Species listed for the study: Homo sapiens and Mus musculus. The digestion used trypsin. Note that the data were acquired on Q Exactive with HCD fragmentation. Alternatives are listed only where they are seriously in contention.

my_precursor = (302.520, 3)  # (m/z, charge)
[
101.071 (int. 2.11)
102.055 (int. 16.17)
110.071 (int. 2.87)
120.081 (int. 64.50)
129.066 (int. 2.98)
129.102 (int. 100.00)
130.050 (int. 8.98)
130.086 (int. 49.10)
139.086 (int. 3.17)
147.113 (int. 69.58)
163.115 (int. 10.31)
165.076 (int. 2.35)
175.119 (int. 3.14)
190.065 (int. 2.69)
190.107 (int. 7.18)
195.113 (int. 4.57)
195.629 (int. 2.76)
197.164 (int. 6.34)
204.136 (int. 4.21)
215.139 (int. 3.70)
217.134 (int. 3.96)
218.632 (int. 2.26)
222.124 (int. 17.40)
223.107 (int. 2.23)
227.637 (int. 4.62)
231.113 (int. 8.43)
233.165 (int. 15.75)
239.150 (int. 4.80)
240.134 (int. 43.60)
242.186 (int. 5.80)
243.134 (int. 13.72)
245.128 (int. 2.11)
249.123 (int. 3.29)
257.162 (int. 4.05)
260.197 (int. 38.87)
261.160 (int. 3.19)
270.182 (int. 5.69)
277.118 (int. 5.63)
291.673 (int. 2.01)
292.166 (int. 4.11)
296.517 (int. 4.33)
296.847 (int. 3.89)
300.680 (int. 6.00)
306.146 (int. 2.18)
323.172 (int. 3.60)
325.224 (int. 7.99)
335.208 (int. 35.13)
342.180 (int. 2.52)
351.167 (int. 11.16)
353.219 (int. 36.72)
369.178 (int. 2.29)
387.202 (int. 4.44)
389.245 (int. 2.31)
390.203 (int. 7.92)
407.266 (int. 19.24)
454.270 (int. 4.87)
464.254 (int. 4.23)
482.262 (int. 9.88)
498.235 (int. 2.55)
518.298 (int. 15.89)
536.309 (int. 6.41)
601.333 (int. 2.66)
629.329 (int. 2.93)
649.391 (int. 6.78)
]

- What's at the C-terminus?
  Lysine (K).

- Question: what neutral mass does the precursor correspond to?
  904.538 Da, calculated as (m/z − 1.00728) × 3.

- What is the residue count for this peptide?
  7 residues long.

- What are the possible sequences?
  #1 QKLEFLK: 0.99

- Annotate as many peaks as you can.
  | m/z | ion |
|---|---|
| 101.071 | a1 |
| 102.055 | immonium E |
| 120.081 | b2-18(2+) |
| 129.102 | y1-18 |
| 130.086 | y1-17 |
| 147.113 | y1 |
| 204.136 | y3(2+) |
| 215.139 | internal-LE-28 |
| 217.134 | y5(3+) |
| 233.165 | internal-FL-28 |
| 239.150 | b2-18 |
| 240.134 | b2-17 |
| 242.186 | y2-18 |
| 243.134 | internal-LE |
| 249.123 | internal-EF-28 |
| 257.162 | b2 |
| 260.197 | y2 |
| 261.160 | internal-FL |
| 277.118 | internal-EF |
| 296.517 | precursor-18(3+) |
| 296.847 | precursor-17(3+) |
| 353.219 | b3-17 |
| 389.245 | y6(2+) |
| 390.203 | internal-LEF |
| 407.266 | y3 |
| 482.262 | b4-17 |
| 518.298 | y4-18 |
| 536.309 | y4 |
| 629.329 | b5-17 |
| 649.391 | y5 |